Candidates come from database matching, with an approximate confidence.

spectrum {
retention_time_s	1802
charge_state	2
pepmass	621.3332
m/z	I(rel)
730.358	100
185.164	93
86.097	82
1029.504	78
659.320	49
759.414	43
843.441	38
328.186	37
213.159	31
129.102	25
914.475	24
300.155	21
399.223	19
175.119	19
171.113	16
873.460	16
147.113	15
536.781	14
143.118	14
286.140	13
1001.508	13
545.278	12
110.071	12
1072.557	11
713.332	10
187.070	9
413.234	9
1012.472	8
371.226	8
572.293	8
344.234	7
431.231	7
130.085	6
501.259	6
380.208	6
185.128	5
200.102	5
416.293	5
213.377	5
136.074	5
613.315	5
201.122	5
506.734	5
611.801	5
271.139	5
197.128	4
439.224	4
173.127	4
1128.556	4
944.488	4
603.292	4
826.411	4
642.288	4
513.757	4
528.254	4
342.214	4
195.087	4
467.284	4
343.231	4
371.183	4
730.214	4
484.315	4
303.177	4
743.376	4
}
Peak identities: {"175.119": "y1+ +R", "303.177": "y2+ +Q", "431.231": "y3+ +Q", "545.278": "y4+ +N", "659.320": "y5+ +N", "730.358": "y6+ +A", "843.441": "y7+ +L", "914.475": "y8+ +A", "1029.504": "y9+ +D", "213.159": "b2+ +LV", "328.186": "b3+ +D", "399.223": "b4+ +A", "528.254": "y4-NH3+", "642.288": "y5-NH3+", "713.332": "y6-NH3+", "826.411": "y7-NH3+", "1012.472": "y9-NH3+", "185.164": "a2+", "371.226": "a4+", "185.128": "internal AL", "187.070": "internal DA", "286.140": "internal VDA", "300.155": "internal DAL", "86.097": "L/I immonium"}
Candidates:
1. LVDALANNQQR (near certain, 99%)
PTMs: none; Elemental formula: C51H88N18O18; Error: -0.4 ppm; Matched intensity: 68%; Cleavages seen: 9 of 10; Measured neutral mass: 1240.652 Da

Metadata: The sample was sourced from Maribacter sp. MAR_2009_72. Sample details: strain: MAR_2009_72 (DSM 29384); material: cells; medium: HaHa_100V with 0.3 g/L casamino acids; treatment: galactose; dose: 2 g/L; time: harvest at OD600 0.25. Enzyme used for proteolysis: trypsin. Setup: Q Exactive HF, HCD.